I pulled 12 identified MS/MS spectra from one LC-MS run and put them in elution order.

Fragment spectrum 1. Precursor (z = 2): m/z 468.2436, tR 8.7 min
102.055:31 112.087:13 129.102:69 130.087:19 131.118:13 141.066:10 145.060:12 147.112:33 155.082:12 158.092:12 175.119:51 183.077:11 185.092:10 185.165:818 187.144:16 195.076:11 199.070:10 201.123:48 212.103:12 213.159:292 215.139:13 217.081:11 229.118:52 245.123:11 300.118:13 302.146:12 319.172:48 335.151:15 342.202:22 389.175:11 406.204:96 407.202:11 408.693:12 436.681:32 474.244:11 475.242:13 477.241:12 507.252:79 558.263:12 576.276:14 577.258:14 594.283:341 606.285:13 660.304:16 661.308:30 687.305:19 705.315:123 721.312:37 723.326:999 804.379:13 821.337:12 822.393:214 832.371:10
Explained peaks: 175.12 -> y1; 319.17 -> y3; 406.20 -> y4; 507.25 -> y5; 594.28 -> y6; 723.33 -> y7; 822.39 -> y8; 213.16 -> b2; 342.20 -> b3; 158.09 -> y1-17; 245.12 -> y2-17; 302.15 -> y3-17; 389.18 -> y4-17; 576.28 -> y6-18; 577.26 -> y6-17; 705.32 -> y7-18; 804.38 -> y8-18; 185.17 -> a2; 145.06 -> int. SG; 199.07 -> int. ES-18; 201.12 -> int. VE-28; 217.08 -> int. ES; 229.12 -> int. VE; 102.06 -> imm(E); 112.09 -> imm(R-17)
Suggested sequence: IVESTSGSR [99%]
Monoisotopic mass: 934.4720 Da
Bonds covered: 7 of 8
Observed mass: 934.473 Da

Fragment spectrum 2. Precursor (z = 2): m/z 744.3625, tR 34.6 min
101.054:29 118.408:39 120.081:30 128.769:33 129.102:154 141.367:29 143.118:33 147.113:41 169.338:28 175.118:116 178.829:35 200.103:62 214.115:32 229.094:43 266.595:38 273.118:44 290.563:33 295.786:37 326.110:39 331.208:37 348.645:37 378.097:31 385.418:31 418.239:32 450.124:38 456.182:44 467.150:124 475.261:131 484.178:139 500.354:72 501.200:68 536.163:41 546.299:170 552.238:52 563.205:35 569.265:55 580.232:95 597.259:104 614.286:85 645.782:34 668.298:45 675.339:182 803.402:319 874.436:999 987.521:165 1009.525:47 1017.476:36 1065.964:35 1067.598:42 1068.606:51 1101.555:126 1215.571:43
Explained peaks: 175.12 -> y1; 331.21 -> y3; 418.24 -> y4; 475.26 -> y5; 546.30 -> y6; 675.34 -> y7; 803.40 -> y8; 874.44 -> y9; 987.52 -> y10; 1101.56 -> y11; 273.12 -> b3; 501.20 -> b5; 614.29 -> b6; 484.18 -> b5-17; 597.26 -> b6-17; 668.30 -> b7-17; 200.10 -> int. AQ; 229.09 -> int. NN
Suggested sequence: TGNNNIAQQ(deam)AGSGVR [95%]
Monoisotopic mass: 1486.7124 Da
Bonds covered: 11 of 14
Observed mass: 1486.710 Da

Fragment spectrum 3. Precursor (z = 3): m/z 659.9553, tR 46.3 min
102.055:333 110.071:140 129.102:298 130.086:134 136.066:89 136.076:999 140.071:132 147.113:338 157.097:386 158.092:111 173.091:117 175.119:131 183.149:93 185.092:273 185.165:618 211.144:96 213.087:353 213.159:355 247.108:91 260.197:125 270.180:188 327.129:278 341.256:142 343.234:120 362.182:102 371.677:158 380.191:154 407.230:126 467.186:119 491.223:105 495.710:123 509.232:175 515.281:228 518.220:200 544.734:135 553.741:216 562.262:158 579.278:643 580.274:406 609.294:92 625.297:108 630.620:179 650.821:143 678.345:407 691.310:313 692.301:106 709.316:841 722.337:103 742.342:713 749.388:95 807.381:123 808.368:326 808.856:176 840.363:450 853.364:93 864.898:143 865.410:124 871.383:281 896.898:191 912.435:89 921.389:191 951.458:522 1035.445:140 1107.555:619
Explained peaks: 147.11 -> y1; 260.20 -> y2; 407.23 -> y3; 579.28 -> y5; 742.34 -> y6; 371.68 -> y6(2+); 871.38 -> y7; 380.19 -> b3; 509.23 -> b4; 580.27 -> b5; 709.32 -> b6; 921.39 -> b8; 1035.45 -> b9; 518.22 -> b9(2+); 553.74 -> b10(2+); 129.10 -> y1-18; 130.09 -> y1-17; 343.23 -> y3-64; 515.28 -> y5-64; 678.35 -> y6-64; 807.38 -> y7-64; 853.36 -> y7-18; 362.18 -> b3-18; 491.22 -> b4-18; 562.26 -> b5-18; 691.31 -> b6-18; 544.73 -> b10-18(2+); 102.06 -> a1; 185.09 -> int. PD-28; 213.09 -> int. PD; 327.13 -> int. PDN; 467.19 -> int. HEAE; 110.07 -> imm(H); 136.08 -> imm(Y)
Suggested sequence: ELHEAEPDNAEYGDM(ox)LK isolated at M+1 [99%]
Monoisotopic mass: 1975.8469 Da
Bonds covered: 12 of 16
Observed mass: 1976.844 Da (M+1 peak)

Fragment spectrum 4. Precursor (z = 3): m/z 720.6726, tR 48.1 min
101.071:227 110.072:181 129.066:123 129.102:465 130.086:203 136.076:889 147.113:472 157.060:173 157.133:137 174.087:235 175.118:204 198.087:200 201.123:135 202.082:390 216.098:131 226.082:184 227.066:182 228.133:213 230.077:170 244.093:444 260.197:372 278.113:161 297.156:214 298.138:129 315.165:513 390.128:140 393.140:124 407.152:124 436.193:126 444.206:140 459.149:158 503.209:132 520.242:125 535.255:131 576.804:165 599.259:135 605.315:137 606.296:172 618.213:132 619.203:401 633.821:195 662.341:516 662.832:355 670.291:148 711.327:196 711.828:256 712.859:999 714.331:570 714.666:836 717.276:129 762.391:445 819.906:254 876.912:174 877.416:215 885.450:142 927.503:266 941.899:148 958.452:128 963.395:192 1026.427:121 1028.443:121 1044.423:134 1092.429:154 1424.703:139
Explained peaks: 147.11 -> y1; 260.20 -> y2; 927.50 -> y8; 576.80 -> y10(2+); 605.32 -> y11(2+); 633.82 -> y12(2+); 662.34 -> y13(2+); 1424.70 -> y14; 712.86 -> y14(2+); 762.39 -> y15(2+); 819.91 -> y16(2+); 958.45 -> y18(2+); 244.09 -> b2; 407.15 -> b3; 129.10 -> y1-18; 130.09 -> y1-17; 226.08 -> b2-18; 227.07 -> b2-17; 390.13 -> b3-17; 618.21 -> b5-18; 619.20 -> b5-17; 717.28 -> b6-18; 941.90 -> b18-17(2+); 101.07 -> a1; 216.10 -> a2; 714.33 -> precursor-18(3+); 714.67 -> precursor-17(3+); 201.12 -> int. VT; 202.08 -> int. ND-28; 230.08 -> int. ND; 278.11 -> int. YN; 297.16 -> int. QSV-18; 315.17 -> int. QSV; 393.14 -> int. DYN; 110.07 -> imm(H); 136.08 -> imm(Y)
Suggested sequence: QDYNDVTGGGPQHQSVSELK isolated at M+1 [99%]
Monoisotopic mass: 2157.9927 Da
Bonds covered: 12 of 19
Observed mass: 2158.996 Da (M+1 peak)

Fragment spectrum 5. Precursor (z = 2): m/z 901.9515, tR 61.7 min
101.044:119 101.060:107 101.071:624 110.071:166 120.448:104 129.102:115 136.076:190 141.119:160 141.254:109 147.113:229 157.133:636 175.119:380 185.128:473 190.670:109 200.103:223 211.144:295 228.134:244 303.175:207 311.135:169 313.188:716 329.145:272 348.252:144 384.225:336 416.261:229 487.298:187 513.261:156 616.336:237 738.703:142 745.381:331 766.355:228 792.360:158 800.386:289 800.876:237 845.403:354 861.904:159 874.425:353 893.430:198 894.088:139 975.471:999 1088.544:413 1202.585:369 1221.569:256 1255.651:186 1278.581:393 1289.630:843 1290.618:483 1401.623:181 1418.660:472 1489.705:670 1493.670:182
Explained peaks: 175.12 -> y1; 303.18 -> y2; 416.26 -> y3; 487.30 -> y4; 616.34 -> y5; 745.38 -> y6; 874.43 -> y7; 975.47 -> y8; 1088.54 -> y9; 1202.59 -> y10; 1289.63 -> y11; 1418.66 -> y12; 1489.71 -> y13; 185.13 -> b2; 313.19 -> b3; 384.23 -> b4; 513.26 -> b5; 1401.62 -> y12-17; 800.39 -> y14-18(2+); 800.88 -> y14-17(2+); 157.13 -> a2; 200.10 -> int. QA; 228.13 -> int. NL; 311.14 -> int. QAE-18; 329.15 -> int. QAE; 101.07 -> imm(Q)
Suggested sequence: AIQAESNLTEEEALQR isolated at M+1 [99%]
Monoisotopic mass: 1800.8854 Da
Bonds covered: 14 of 15
Observed mass: 1801.888 Da (M+1 peak)

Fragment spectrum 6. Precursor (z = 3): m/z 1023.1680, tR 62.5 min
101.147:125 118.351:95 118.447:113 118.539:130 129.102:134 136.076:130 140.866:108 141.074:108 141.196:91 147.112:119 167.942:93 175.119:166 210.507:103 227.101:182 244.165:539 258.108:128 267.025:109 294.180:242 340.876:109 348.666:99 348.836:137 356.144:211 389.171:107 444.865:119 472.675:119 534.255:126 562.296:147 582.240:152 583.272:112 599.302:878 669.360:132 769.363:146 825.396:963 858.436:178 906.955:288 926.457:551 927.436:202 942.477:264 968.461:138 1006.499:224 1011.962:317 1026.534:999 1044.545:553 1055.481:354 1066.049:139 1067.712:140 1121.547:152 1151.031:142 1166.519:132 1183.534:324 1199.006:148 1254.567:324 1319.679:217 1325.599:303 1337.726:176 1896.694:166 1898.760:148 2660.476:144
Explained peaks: 147.11 -> y1; 244.17 -> y2; 599.30 -> y5; 825.40 -> y7; 926.46 -> y8; 1055.48 -> y9; 1183.53 -> y10; 1254.57 -> y11; 1325.60 -> y12; 1011.96 -> y19(2+); 227.10 -> b2; 356.14 -> b3; 1044.55 -> b10; 1337.73 -> b13; 669.36 -> b13(2+); 906.96 -> b18(2+); 942.48 -> b19(2+); 1006.50 -> b20(2+); 1121.55 -> b22(2+); 129.10 -> y1-18; 1166.52 -> y10-17; 583.27 -> y10-18(2+); 534.26 -> b5-18; 858.44 -> b8-18; 1026.53 -> b10-18; 562.30 -> b11-18(2+); 258.11 -> int. QE; 294.18 -> int. PPV; 582.24 -> int. PEPEE
Suggested sequence: EPEPVRPAPAPPVSTSEAAQETPEPEEPK isolated at M+1 [90%]
Monoisotopic mass: 3065.4829 Da
Bonds covered: 13 of 28
Observed mass: 3066.482 Da (M+1 peak)

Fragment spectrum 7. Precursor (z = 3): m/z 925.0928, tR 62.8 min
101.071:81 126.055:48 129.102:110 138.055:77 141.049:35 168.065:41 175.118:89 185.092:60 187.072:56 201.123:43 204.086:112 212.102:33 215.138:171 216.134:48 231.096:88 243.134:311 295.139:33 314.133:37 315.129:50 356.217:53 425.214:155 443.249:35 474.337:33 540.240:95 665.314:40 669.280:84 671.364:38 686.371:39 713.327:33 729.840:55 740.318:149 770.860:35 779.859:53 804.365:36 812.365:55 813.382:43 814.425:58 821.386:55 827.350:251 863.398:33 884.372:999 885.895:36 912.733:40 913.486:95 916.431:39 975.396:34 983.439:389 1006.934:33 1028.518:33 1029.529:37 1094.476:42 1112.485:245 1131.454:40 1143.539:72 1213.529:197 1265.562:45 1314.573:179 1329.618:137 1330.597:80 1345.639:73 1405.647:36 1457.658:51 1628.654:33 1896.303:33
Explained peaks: 175.12 -> y1; 425.21 -> y3; 540.24 -> y4; 669.28 -> y5; 740.32 -> y6; 827.35 -> y7; 884.37 -> y8; 983.44 -> y9; 1112.49 -> y10; 1213.53 -> y11; 1314.57 -> y12; 243.13 -> b2; 356.22 -> b3; 443.25 -> b4; 686.37 -> b6; 814.43 -> b7; 913.49 -> b8; 1028.52 -> b9; 1143.54 -> b10; 1329.62 -> b12; 665.31 -> b12(2+); 1457.66 -> b13; 779.86 -> b14(2+); 1094.48 -> y10-18; 770.86 -> b14-18(2+); 821.39 -> b15-18(2+); 885.90 -> b16-18(2+); 215.14 -> a2; 187.07 -> int. GE; 201.12 -> int. LS; 216.13 -> int. SK; 231.10 -> int. TE; 315.13 -> int. GEQ; 101.07 -> imm(Q); 1029.53 -> b9 13C
Suggested sequence: LELSKDQVDDGEQTTEVGSAEDSYR isolated at M+2 [99%]
Monoisotopic mass: 2770.2417 Da
Bonds covered: 20 of 24
Observed mass: 2772.257 Da (M+2 peak)

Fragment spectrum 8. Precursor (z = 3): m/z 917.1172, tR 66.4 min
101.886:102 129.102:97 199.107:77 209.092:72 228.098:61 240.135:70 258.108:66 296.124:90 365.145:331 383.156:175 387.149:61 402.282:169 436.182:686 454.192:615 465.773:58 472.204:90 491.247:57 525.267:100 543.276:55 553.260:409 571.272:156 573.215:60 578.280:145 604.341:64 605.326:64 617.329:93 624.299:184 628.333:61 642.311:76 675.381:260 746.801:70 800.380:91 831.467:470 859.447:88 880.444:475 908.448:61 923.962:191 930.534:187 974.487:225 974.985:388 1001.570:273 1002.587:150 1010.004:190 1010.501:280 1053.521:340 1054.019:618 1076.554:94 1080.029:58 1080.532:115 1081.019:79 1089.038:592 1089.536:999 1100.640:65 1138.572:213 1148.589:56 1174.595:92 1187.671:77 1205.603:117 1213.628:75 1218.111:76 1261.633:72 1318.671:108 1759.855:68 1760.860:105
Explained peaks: 402.28 -> y3; 604.34 -> y5; 675.38 -> y6; 831.47 -> y8; 930.53 -> y9; 465.77 -> y9(2+); 1001.57 -> y10; 1100.64 -> y11; 1187.67 -> y12; 880.44 -> y18(2+); 923.96 -> y19(2+); 974.49 -> y20(2+); 1010.00 -> y21(2+); 1053.52 -> y22(2+); 1089.04 -> y23(2+); 1138.57 -> y24(2+); 472.20 -> b5; 571.27 -> b6; 642.31 -> b7; 800.38 -> b9; 129.10 -> y1-18; 1080.03 -> y23-18(2+); 1080.53 -> y23-17(2+); 209.09 -> b2-18; 296.12 -> b3-18; 383.16 -> b4-18; 454.19 -> b5-18; 553.26 -> b6-18; 624.30 -> b7-18; 199.11 -> a2; 543.28 -> a6; 573.22 -> int. PSSGED; 974.99 -> y20(2+) 13C; 1010.50 -> y21(2+) 13C; 1054.02 -> y22(2+) 13C; 1089.54 -> y23(2+) 13C
Suggested sequence: EPSSAVASATSPSSGEDSVAVGVASDVRK isolated at M+2 [99%]
Monoisotopic mass: 2746.3257 Da
Bonds covered: 15 of 28
Observed mass: 2748.330 Da (M+2 peak)

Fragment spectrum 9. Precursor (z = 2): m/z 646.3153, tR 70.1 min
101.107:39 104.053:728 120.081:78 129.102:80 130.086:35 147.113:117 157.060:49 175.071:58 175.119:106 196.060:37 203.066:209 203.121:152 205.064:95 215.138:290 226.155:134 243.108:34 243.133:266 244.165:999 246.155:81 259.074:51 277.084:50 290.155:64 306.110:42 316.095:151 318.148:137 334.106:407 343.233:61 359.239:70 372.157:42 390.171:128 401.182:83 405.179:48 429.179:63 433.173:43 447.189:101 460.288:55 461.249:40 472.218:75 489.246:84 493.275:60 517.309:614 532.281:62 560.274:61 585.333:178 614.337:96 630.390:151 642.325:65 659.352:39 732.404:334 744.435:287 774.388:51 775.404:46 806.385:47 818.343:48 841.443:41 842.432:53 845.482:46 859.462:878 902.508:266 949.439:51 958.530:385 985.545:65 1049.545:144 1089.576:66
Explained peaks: 175.12 -> y1; 246.16 -> y2; 359.24 -> y3; 460.29 -> y4; 517.31 -> y5; 630.39 -> y6; 744.44 -> y7; 859.46 -> y8; 958.53 -> y9; 1089.58 -> y10; 203.07 -> b2; 334.11 -> b3; 433.17 -> b4; 841.44 -> y8-18; 842.43 -> y8-17; 316.10 -> b3-18; 175.07 -> a2; 306.11 -> a3; 405.18 -> a4; 215.14 -> int. TI; 104.05 -> imm(M)
Suggested sequence: SDMVN(deam)NLGTIAR [90%]
Monoisotopic mass: 1290.6238 Da
Bonds covered: 10 of 11
Observed mass: 1290.616 Da

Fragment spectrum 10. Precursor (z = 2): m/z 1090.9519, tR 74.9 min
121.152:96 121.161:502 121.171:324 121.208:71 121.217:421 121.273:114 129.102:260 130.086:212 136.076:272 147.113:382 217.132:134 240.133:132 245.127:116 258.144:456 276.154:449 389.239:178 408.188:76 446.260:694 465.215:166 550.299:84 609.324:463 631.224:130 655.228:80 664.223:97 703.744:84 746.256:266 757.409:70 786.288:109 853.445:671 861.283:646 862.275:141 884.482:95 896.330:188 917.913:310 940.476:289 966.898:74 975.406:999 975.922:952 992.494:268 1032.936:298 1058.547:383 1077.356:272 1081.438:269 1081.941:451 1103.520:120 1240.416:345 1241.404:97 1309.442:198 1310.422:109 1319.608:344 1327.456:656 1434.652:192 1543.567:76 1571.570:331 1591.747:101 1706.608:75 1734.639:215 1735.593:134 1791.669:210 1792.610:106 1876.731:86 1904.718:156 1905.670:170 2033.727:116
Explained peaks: 147.11 -> y1; 276.15 -> y2; 389.24 -> y3; 446.26 -> y4; 609.32 -> y5; 853.45 -> y7; 940.48 -> y8; 1103.52 -> y9; 1319.61 -> y11; 1434.65 -> y12; 917.91 -> y15(2+); 975.41 -> y16(2+); 1032.94 -> y17(2+); 631.22 -> b5; 746.26 -> b6; 861.28 -> b7; 1077.36 -> b9; 1240.42 -> b10; 1327.46 -> b11; 664.22 -> b11(2+); 1571.57 -> b13; 786.29 -> b13(2+); 1734.64 -> b14; 1791.67 -> b15; 896.33 -> b15(2+); 1904.72 -> b16; 129.10 -> y1-18; 130.09 -> y1-17; 258.14 -> y2-18; 966.90 -> y16-17(2+); 1309.44 -> b11-18; 1310.42 -> b11-17; 655.23 -> b11-18(2+); 703.74 -> b12-18(2+); 1543.57 -> a13; 1081.44 -> precursor-18(2+); 1081.94 -> precursor-17(2+); 217.13 -> int. PF-28; 245.13 -> int. PF; 408.19 -> int. PFY; 465.22 -> int. PFYG; 136.08 -> imm(Y)
Suggested sequence: DDDREDDSEYSPFYGIEK isolated at M+1 [99%]
Monoisotopic mass: 2178.8866 Da
Bonds covered: 14 of 17
Observed mass: 2179.889 Da (M+1 peak)

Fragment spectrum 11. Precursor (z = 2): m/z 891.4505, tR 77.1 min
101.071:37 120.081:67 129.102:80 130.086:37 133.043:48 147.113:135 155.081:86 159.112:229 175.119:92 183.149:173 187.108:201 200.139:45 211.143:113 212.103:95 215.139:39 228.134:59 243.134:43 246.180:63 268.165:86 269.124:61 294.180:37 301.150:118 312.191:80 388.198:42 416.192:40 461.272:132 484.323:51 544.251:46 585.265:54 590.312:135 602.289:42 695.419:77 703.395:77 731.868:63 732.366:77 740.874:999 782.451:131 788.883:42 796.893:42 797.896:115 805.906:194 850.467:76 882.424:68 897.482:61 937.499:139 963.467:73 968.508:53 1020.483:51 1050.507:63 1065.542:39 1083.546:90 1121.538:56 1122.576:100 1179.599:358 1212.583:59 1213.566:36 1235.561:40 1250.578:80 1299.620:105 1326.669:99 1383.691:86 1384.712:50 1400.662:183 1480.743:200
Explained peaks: 175.12 -> y1; 484.32 -> y4; 695.42 -> y6; 782.45 -> y7; 897.48 -> y8; 968.51 -> y9; 1083.55 -> y10; 1212.58 -> y11; 1299.62 -> y12; 1400.66 -> y13; 805.91 -> y15(2+); 268.17 -> b3; 1065.54 -> y10-18; 796.89 -> y15-18(2+)
Suggested sequence: GLPITSEDADSPNPLVR isolated at M+1 [90%]
Monoisotopic mass: 1779.9003 Da
Bonds covered: 12 of 16
Observed mass: 1780.886 Da (M+1 peak)

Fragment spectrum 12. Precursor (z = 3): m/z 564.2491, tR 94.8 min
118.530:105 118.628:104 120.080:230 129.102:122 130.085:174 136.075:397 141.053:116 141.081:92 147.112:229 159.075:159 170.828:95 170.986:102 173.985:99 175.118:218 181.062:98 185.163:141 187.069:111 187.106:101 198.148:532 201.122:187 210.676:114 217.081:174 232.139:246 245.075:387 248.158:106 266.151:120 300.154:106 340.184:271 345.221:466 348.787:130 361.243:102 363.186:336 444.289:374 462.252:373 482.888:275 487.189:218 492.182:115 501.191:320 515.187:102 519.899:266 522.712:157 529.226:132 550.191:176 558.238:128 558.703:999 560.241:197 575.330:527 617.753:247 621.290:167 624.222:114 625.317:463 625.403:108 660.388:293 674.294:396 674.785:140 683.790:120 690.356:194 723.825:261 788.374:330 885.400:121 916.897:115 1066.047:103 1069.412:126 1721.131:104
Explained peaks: 175.12 -> y1; 232.14 -> y2; 345.22 -> y3; 444.29 -> y4; 575.33 -> y5; 690.36 -> y6; 560.24 -> y9(2+); 617.75 -> y10(2+); 674.29 -> y11(2+); 723.83 -> y12(2+); 482.89 -> y12(3+); 245.08 -> b2; 217.08 -> a2; 558.24 -> precursor-18(3+); 136.08 -> imm(Y)
Suggested sequence: DEVLDVYEDMVLGR with a calcium ion in place of two protons (+37.947 Da) (unlocalised) [90%]
Observed mass: 1689.725 Da

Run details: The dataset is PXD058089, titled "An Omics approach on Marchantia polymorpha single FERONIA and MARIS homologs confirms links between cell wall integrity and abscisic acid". The specimen is from Marchantia polymorpha. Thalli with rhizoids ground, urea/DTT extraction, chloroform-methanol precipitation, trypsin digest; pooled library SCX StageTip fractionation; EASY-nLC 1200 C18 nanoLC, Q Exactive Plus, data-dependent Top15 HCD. Sample details: run type: fraction series; material: thallus with rhizoids; pooled conditions: Tak-1, Tak-2, Mpfer-1, Mpmri-1; extract: strong cation exchange fractionation; fraction: SCX fraction 5. Digestion: trypsin. Instrument: Q Exactive Plus; fragmentation: HCD.